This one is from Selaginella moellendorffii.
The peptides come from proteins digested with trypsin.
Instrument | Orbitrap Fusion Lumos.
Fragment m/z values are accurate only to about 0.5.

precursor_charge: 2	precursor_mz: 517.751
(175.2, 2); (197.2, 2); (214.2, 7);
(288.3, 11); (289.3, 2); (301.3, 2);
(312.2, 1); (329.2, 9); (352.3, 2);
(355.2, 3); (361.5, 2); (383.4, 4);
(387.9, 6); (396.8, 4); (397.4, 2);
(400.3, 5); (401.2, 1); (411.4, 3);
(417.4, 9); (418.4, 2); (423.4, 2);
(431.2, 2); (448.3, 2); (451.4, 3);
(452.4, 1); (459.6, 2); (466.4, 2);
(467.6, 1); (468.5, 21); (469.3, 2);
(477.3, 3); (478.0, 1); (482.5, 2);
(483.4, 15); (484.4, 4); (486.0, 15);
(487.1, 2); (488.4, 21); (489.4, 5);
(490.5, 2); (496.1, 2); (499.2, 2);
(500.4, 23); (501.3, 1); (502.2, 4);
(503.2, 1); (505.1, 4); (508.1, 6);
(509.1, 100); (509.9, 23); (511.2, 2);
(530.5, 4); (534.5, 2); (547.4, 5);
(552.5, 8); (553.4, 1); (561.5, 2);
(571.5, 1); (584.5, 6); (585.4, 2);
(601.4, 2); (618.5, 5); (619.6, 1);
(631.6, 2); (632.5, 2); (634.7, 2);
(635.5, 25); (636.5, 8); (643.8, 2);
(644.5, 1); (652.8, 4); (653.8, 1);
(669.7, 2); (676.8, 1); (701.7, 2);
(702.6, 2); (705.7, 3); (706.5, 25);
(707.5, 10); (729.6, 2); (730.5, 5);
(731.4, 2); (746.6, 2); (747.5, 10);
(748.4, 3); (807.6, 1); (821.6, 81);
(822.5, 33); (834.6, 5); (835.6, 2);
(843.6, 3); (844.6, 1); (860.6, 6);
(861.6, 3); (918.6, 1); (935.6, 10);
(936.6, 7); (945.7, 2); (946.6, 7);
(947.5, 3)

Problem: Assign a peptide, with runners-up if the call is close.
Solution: VNDAM[Oxidation]AELR, near certain

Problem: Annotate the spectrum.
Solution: b2-NH3 at 197.2, b2 at 214.2, y2 at 288.3, b3 at 329.2, b4-NH3 at 383.4, y7^2 at 411.4, y3 at 417.4, y3 isotope at 418.4, y8^2 at 468.5, y4 at 488.4, y4 isotope at 489.4, precursor-H2O^2 at 509.1, b5 at 547.4, b6-NH3 at 601.4, y5 at 635.5, y5 isotope at 636.5, y6 at 706.5, y6 isotope at 707.5, b7-NH3 at 730.5, b7-NH3 isotope at 731.4, b7 at 747.5, b7 isotope at 748.4, y7 at 821.6, y7 isotope at 822.5, b8-NH3 at 843.6, b8-NH3 isotope at 844.6, b8 at 860.6, b8 isotope at 861.6, y8 at 935.6, y8 isotope at 936.6